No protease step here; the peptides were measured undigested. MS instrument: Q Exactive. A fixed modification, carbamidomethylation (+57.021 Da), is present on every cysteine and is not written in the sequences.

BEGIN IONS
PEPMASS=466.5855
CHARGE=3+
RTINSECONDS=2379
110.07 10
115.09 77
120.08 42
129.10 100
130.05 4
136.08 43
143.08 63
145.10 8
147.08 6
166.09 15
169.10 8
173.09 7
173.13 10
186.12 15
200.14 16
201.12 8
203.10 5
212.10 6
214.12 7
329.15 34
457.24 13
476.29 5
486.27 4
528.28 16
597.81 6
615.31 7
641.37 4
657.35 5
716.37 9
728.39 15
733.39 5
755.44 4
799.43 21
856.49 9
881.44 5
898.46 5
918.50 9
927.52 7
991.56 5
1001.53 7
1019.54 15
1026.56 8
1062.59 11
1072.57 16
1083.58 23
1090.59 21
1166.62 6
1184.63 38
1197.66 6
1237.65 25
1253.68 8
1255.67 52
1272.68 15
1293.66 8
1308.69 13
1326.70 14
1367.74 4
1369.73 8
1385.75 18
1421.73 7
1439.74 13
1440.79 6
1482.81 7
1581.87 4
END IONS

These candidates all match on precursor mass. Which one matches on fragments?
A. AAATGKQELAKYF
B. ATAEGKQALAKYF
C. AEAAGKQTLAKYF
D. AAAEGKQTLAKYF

Candidate A: AAATGKQELAKYF.

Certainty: 0.99
Peak labels: 166.09 y1 | 329.15 y2 | 457.24 y3 | 528.28 y4 | 641.37 y5 | 898.46 y7 | 1026.56 y8 | 1083.58 y9 | 1184.63 y10 | 1255.67 y11 | 1326.70 y12 | 143.08 b2 | 214.12 b3 | 881.44 y7-NH3 | 1166.62 y10-H2O | 1237.65 y11-H2O | 1308.69 y12-H2O | 115.09 a2 | 186.12 a3 | 145.10 int(AT-CO) | 173.09 int(AT) | 200.14 int(AK) | 476.29 int(LAKY) | 120.08 imm(F) | 136.08 imm(Y)